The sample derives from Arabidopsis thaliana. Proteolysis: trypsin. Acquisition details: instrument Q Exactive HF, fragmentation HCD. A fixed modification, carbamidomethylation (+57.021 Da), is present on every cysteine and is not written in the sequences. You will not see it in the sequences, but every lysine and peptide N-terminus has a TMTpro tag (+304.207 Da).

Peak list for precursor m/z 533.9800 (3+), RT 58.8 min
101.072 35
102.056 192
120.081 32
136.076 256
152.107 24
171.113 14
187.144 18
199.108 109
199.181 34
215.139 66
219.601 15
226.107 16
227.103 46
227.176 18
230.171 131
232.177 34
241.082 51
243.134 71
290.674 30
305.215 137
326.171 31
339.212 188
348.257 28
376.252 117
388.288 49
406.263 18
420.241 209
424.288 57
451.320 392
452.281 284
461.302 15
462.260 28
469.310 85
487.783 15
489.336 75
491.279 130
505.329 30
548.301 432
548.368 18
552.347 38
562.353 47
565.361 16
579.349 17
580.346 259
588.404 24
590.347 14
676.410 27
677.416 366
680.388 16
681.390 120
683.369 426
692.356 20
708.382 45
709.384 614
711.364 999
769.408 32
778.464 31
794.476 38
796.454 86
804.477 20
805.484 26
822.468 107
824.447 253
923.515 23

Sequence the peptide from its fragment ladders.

A neutral mass of 1598.918 Da follows from the precursor at m/z 533.9800 with charge 3+.

y ladder from the C-terminus, baseline water + proton = 19.018:
y1 451.320: +432.302 = K(+304.21)
y3 677.416: +226.096 = maybe E + P; order not shown
y4 778.464: +101.048 = T
Between the last y ion and the whole peptide (MH+): 821.46 = a gap, not read here

b series, reading in from the N-terminus, initial value a proton (1.007):
b1 452.281: +451.274 = F with the terminal +304.21
b2 580.346: +128.065 = Q
b3 709.384: +129.038 = E
b4 822.468: +113.084 = L/I
b5 923.515: +101.047 = T
End of the b ladder to MH+ - H2O: 658.40 = a gap, not read here

What the steps support is FQELT[gap 226.096]K; they leave the rest open. L is written for L/I.

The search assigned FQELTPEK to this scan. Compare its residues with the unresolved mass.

- PE: calculated 226.095, observed 226.096
Calculated mass 1598.917 Da; observed 1598.918 Da.

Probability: 99%
Fragment ions: 451.320 [y1 +K], 677.416 [y3 +PE], 339.212 [y3++], 778.464 [y4 +T], 452.281 [b1 +F], 580.346 [b2 +Q], 709.384 [b3 +E], 822.468 [b4 +L], 923.515 [b5 +T], 562.353 [y2-H2O], 692.356 [b3-NH3], 424.288 [a1], 552.347 [a2], 681.390 [a3], 794.476 [a4], 101.072 [immonium Q], 102.056 [immonium E], 120.081 [immonium F], 305.215 [tag ion]